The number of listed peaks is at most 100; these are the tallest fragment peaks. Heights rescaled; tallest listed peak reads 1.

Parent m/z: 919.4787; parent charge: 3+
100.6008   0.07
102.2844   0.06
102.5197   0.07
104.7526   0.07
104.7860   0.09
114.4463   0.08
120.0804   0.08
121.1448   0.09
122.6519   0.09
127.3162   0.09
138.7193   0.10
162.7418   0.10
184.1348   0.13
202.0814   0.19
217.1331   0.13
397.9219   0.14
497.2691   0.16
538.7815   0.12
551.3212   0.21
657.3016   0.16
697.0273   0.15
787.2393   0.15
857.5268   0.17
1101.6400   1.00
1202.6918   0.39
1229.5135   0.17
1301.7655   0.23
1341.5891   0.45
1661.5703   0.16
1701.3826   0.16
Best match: GWALLHPGRLTHYHEGLPTTWGTR
Reliability: 35%
Other possibilities: NSSVTSEAHAEDLIVTPFAQVLASLR picked at isotope +1 25%
Observed mass: 2755.414 Da
Peak annotations (top candidate): 1101.6400 [b10] | 551.3212 [b10^2] | 1202.6918 [b11]

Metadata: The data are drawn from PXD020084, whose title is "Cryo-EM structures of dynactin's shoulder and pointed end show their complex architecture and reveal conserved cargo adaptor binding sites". The sample under study is from Homo sapiens. Experimental condition: run type: fraction series; material: purified dynactin complex from brain; treatment: BS3 crosslinking; dose: 1.5 mM BS3; time: 2 hours crosslinking at 4 °C; extract: peptide size exclusion crosslink enrichment; fraction: SEC fraction 10. Digestion was done with trypsin. Acquisition instrument: Orbitrap Fusion Lumos.